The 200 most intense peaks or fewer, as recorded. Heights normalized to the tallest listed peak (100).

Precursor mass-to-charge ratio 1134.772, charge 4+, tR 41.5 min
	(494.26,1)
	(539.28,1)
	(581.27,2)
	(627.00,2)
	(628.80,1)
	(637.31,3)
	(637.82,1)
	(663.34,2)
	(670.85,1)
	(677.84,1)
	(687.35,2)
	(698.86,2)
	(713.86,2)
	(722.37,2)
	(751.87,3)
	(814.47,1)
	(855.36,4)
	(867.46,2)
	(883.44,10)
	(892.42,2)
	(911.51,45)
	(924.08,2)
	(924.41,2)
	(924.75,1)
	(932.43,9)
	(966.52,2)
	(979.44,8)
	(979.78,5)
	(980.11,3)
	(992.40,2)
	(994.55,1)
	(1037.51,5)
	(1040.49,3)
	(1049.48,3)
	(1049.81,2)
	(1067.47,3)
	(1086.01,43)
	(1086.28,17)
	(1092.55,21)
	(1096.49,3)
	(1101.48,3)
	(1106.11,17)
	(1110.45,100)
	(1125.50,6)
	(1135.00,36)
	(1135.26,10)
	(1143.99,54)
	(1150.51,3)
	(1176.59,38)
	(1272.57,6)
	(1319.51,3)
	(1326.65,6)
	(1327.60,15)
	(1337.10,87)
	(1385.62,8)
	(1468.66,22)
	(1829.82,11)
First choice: AVRPEVNTVASSDEVC[Carbamidomethyl]DGDREKEEPPS[Phospho]PIEAT[Phospho]PPQSLLEK
Match confidence: highly likely, 90%
PTMs: carbamidomethylation on C16, phosphorylation on S27 and phosphorylation on T32
Theoretical neutral mass: 4535.0452 Da
Explained intensity: 42%
Taxon: Homo sapiens
Observed mass: 4535.059 Da
Fragment annotation: y7 (814.47), y8 (911.51), y13^2 (751.87), y16^2 (932.43), b8 (867.46), b9 (966.52), b13 (1326.65), b17 (1829.82), b21^2 (1143.99), b23^2 (1272.57), b24^2 (1337.10), b25^2 (1385.62), b25^3 (924.08), y9-H3PO4 (994.55), y16-H3PO4^2 (883.44), b27-H3PO4^2 (1468.66), b25^3 13C (924.41), b25^3 13C2 (924.75)

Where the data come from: Sample source (organism): Homo sapiens. The peptides result from digestion with trypsin. Instrument for these spectra: Q Exactive.